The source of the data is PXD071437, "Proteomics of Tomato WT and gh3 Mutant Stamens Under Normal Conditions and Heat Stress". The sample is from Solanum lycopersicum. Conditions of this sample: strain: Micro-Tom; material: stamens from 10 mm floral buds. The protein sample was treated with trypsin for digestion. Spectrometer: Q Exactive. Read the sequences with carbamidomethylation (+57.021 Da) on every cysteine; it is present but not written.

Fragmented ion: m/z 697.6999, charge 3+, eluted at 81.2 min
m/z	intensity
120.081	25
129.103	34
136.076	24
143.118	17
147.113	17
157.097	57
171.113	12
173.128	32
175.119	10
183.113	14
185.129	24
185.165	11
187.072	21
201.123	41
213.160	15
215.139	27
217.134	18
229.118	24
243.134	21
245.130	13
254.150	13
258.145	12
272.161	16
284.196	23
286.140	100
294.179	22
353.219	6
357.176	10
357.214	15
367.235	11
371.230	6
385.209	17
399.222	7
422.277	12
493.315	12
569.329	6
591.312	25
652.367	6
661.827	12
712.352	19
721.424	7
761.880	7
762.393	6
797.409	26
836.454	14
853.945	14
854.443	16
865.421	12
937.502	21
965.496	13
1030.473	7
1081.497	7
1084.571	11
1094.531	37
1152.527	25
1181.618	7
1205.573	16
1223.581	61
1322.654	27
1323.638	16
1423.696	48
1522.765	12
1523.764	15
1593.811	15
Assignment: VGEVIAVTVEEEDDIAKFK
Match confidence: very high
Modifications: none
Molecular formula: C93H151N21O33
Precursor mass error: -0.2 ppm
Intensity explained: 77%
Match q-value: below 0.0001
Taxon: Solanum lycopersicum
Precursor neutral mass: 2090.078 Da
Peak assignments: 120.081 -> immonium F, 129.103 -> a2, 143.118 -> internal AV-CO, 147.113 -> y1, 157.097 -> b2, 171.113 -> internal AV, 173.128 -> internal VT-CO, 183.113 -> internal VT-H2O, 185.129 -> internal IA, 185.165 -> internal VI-CO, 187.072 -> internal GE, 201.123 -> internal VT, 213.160 -> internal VI, 229.118 -> internal EV, 254.150 -> internal AVT-H2O, 258.145 -> a3, 272.161 -> internal AVT, 284.196 -> internal VIA, 286.140 -> b3, 294.179 -> y2, 357.214 -> a4, 371.230 -> internal AVTV, 385.209 -> b4, 399.222 -> internal GEVI, 422.277 -> y3, 493.315 -> y4, 569.329 -> b6, 661.827 -> y11++, 712.352 -> y12++, 721.424 -> y6, 761.880 -> y13++, 797.409 -> y14++, 836.454 -> y7, 853.945 -> y15++, 854.443 -> y15++ iso1, 965.496 -> y8, 1094.531 -> y9, 1205.573 -> y10-H2O, 1223.581 -> y10, 1322.654 -> y11, 1423.696 -> y12, 1522.765 -> y13, 1523.764 -> y13 iso1, 1593.811 -> y14